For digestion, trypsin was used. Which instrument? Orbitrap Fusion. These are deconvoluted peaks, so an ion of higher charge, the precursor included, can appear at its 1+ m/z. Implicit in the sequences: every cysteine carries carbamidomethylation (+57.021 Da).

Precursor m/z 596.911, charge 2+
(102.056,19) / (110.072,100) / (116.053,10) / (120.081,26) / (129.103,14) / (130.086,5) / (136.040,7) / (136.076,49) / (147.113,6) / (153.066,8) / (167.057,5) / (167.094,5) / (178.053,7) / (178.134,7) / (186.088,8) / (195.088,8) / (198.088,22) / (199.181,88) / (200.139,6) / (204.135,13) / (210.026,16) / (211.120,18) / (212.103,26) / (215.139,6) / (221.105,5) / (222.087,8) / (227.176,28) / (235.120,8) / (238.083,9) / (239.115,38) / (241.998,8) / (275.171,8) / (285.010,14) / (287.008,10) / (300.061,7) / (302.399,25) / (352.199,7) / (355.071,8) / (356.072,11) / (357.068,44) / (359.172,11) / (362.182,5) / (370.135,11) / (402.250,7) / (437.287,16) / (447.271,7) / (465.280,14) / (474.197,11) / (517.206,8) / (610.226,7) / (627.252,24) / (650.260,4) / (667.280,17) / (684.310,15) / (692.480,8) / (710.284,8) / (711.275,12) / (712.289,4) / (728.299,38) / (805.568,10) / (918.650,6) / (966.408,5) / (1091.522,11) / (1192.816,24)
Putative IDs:
#1 LRPLLVLLAGK (prob. 0.90)
Monoisotopic mass: 1191.8067 Da
Matched intensity: 9%
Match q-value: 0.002
Precursor neutral mass: 1191.807 Da
Assigned peaks: {"129.103": "y1-H2O", "130.086": "y1-NH3", "147.113": "y1", "204.135": "y2", "275.171": "y3", "692.480": "b6", "805.568": "b7", "918.650": "b8", "1192.816": "prec"}